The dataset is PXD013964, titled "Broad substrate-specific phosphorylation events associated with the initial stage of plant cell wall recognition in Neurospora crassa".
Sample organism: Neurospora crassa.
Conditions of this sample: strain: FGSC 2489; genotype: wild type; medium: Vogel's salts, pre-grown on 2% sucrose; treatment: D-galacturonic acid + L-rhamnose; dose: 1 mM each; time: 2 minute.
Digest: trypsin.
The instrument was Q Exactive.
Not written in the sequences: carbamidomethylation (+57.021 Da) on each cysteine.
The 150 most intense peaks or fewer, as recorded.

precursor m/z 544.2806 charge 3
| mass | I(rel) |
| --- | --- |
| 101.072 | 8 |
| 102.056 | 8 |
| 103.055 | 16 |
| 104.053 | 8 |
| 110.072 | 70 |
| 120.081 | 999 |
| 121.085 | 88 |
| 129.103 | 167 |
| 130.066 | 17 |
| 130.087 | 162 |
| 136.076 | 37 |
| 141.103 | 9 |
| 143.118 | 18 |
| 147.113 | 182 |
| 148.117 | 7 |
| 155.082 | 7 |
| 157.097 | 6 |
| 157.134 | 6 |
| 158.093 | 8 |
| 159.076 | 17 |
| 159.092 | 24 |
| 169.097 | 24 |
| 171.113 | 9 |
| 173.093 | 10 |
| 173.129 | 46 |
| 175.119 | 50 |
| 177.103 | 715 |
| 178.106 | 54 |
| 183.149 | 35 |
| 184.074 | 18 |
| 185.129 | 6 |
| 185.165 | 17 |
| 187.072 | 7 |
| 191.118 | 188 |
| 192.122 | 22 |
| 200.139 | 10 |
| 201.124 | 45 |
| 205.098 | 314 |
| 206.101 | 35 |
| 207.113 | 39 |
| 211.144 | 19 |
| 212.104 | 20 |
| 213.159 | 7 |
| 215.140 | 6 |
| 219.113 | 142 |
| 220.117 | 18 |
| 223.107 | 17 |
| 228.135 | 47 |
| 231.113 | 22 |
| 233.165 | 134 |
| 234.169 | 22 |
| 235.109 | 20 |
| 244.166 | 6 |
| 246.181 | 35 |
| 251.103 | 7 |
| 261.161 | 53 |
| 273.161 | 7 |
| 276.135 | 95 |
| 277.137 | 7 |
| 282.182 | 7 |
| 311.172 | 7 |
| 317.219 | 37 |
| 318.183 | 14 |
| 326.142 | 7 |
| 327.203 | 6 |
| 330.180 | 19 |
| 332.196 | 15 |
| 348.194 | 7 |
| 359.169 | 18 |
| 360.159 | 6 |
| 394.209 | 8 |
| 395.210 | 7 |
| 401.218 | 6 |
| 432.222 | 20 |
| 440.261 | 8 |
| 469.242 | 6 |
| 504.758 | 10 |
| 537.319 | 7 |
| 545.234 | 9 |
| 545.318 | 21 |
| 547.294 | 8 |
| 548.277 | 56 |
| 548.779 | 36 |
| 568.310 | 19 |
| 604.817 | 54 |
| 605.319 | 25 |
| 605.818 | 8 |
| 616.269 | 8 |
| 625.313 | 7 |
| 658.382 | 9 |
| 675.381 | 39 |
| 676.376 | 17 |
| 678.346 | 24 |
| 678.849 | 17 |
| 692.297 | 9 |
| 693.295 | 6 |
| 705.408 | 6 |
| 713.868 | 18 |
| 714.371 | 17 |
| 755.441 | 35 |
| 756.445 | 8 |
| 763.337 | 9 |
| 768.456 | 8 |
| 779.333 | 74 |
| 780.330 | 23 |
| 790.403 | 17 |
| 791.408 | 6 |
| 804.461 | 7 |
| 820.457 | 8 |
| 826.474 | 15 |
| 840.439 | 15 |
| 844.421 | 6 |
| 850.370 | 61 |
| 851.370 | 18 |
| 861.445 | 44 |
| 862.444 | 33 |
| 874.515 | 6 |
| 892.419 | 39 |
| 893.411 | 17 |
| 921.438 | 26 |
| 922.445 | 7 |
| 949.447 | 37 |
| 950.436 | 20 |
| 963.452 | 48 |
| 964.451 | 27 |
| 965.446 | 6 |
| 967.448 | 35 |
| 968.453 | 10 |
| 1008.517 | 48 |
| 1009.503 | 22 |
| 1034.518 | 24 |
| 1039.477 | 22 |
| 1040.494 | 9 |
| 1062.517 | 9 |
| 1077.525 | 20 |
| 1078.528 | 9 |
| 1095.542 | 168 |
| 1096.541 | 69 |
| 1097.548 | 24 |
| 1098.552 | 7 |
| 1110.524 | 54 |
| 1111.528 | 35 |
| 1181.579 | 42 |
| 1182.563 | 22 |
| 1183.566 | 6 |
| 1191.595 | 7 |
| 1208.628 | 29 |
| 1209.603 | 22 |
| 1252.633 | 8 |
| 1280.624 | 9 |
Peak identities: immonium F at 120.081, immonium F 13C at 121.085, y1-H2O at 129.103, y1-NH3 at 130.087, int AV-CO at 143.118, y1 at 147.113, y1 13C at 148.117, int AD-CO at 159.076, int AV at 171.113, int IS-CO at 173.129, a2 at 177.103, a2 13C at 178.106, int AD at 187.072, int FA-CO at 191.118, int FA-CO 13C at 192.122, int IS at 201.124, b2 at 205.098, b2 13C at 206.101, int SF-CO at 207.113, int FA at 219.113, int FA 13C at 220.117, int FI-CO at 233.165, int FI-CO 13C at 234.169, int SF at 235.109, y2 at 246.181, int FI at 261.161, b3 at 276.135, b3 13C at 277.137, y3 at 317.219, int FIS-H2O at 330.180, int AFI at 332.196, int FIS at 348.194, int DRS at 359.169, y9^2+ at 504.758, y10^2+ at 548.277, y10^2+ 13C at 548.779, y11^2+ at 604.817, y11^2+ 13C at 605.319, y11^2+ 13C2 at 605.818, y6 at 675.381, y12^2+ at 678.346, y12^2+ 13C at 678.849, y13^2+ at 713.868, y13^2+ 13C at 714.371, y7 at 790.403, y7 13C at 791.408, y8-NH3 at 844.421, y8 at 861.445, y8 13C at 862.444, y9 at 1008.517, y10-H2O at 1077.525, y10-H2O 13C at 1078.528, y10 at 1095.542, y10 13C at 1096.541, y10 13C2 at 1097.548, y10 13C3 at 1098.552, b11-H2O at 1181.579, b11-NH3 at 1182.563, b11-NH3 13C at 1183.566, y11-NH3 at 1191.595, y11 at 1208.628
Best match: GFAFISFADRSDAVK 0.99
Modifications: none | Explained intensity: 75% | Bond coverage: 11 of 14 | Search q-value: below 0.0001 | Protein: Eukaryotic translation initiation factor 3 subunit G (eif3g, Q6MFP4) | Residues: 259-273 | Taxon: Neurospora crassa | Order not shown by the fragments: G1-F2, R10-D12